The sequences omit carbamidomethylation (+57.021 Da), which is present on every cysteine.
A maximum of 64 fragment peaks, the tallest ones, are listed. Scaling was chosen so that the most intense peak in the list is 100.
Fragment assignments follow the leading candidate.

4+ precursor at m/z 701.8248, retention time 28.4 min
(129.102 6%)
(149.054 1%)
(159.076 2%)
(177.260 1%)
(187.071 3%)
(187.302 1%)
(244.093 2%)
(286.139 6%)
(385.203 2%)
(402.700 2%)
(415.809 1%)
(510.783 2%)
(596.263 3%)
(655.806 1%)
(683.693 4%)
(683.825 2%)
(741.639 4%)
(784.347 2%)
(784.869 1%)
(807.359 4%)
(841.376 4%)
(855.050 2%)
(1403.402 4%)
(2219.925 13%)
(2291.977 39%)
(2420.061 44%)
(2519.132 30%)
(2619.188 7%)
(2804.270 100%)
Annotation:
| m/z | ion |
|---|---|
| 2804.27 | prec |
| 2420.06 | y20 |
| 2291.98 | y19 |
| 2519.13 | y21 |
| 286.14 | b3 |
| 807.36 | y20(3+) |
| 187.07 | b2 |
| 596.26 | y9(2+) |
| 385.20 | b4 |
| 159.08 | a2 |
| 402.70 | y6(2+) |
Match: GEVVKAPCRAGTEEEEEEEEQSRR
Certainty: 90%
Modifications: only the fixed ones
Explained intensity: 80%
Backbone bonds with an ion: 6 of 23
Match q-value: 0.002
Protein match: Proteasome assembly chaperone 1 (Psmg1, Q9JK23)
Stretches of unproven order: G1-E2, A6-E15, E19-R24

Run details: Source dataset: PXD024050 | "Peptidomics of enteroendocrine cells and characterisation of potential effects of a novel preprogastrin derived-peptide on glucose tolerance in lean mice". The biological material was derived from Mus musculus. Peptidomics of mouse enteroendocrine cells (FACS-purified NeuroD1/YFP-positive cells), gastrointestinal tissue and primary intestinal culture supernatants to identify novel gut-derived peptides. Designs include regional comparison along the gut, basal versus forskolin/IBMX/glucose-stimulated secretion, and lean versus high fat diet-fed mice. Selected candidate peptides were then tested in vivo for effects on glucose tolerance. Digestion: none; peptides measured without protease treatment. The spectra were recorded on Q Exactive.